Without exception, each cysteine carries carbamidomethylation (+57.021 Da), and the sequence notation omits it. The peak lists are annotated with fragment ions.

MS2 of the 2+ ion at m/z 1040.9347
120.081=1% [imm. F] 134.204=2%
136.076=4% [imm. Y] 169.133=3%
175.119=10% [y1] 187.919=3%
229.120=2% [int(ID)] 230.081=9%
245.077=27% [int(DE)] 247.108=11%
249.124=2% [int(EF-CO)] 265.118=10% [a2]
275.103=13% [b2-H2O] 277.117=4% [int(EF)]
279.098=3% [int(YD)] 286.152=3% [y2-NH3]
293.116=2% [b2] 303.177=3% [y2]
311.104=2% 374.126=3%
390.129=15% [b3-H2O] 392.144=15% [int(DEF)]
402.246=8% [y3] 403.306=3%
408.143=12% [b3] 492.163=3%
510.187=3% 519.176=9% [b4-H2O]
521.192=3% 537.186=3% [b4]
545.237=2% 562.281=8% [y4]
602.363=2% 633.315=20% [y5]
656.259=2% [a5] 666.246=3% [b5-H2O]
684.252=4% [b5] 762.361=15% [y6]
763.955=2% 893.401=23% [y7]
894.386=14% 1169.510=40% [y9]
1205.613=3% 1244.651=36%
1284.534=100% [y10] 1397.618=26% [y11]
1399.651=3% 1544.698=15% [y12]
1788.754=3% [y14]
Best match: EYDEFIDEFMEACVQR
Confidence in the match: 99%
Close rivals: none close
Modified residues: only the fixed ones | Formula: C90H129N21O32S2 | Mass error: -0.3 ppm | Matched intensity: 80% | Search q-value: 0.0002 | Measured neutral mass: 2079.855 Da | Order taken from the database: E1-Y2, E8-F9

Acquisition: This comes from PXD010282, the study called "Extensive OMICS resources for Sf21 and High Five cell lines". The study covers Spodoptera frugiperda and Trichoplusia ni. The protease here was trypsin. Where isotope peaks gave a fragment's charge, it was converted to its singly charged m/z.